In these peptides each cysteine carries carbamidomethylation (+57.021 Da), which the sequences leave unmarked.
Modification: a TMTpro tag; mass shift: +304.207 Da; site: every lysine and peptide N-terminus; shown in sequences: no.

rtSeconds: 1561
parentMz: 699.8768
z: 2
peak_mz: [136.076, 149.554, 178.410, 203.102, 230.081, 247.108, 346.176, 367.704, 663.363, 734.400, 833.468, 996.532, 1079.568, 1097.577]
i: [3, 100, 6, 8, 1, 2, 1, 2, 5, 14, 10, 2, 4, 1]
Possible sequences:
1. ATGEAVYTVPS [0.99]
Modifications: only the fixed ones
Elemental formula: C56[13C]7H100N12[15N]2O21
Error: +2.0 ppm
Share of listed intensity explained: 29%
Backbone bonds with an ion: 6 of 10
Protein match: Adrenocortical dysplasia protein homolog (ACD, Q96AP0)
Protein's organism: Homo sapiens
Assigned peaks: y2 at 203.102, b4 at 663.363, b5 at 734.400, b6 at 833.468, b7 at 996.532, b8 at 1097.577, b8-H2O at 1079.568, imm(Y) at 136.076

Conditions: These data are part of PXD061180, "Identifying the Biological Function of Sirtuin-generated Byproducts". The sample comes from Homo sapiens. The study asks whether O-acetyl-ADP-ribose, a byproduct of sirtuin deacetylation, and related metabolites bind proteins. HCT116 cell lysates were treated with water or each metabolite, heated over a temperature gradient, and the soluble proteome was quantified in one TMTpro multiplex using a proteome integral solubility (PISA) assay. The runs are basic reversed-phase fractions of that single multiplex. Recorded for this sample: strain: HCT116; material: cell lysate; extract: soluble fraction after 48-58 °C heat gradient; multiplexed treatments: water control, O-acetyl-ADP-ribose, ADP-ribose, nicotinamide, NAD, AMP (1 mM each). Digested with trypsin. Fragment spectra were generated by HCD and measured on Orbitrap Fusion Lumos.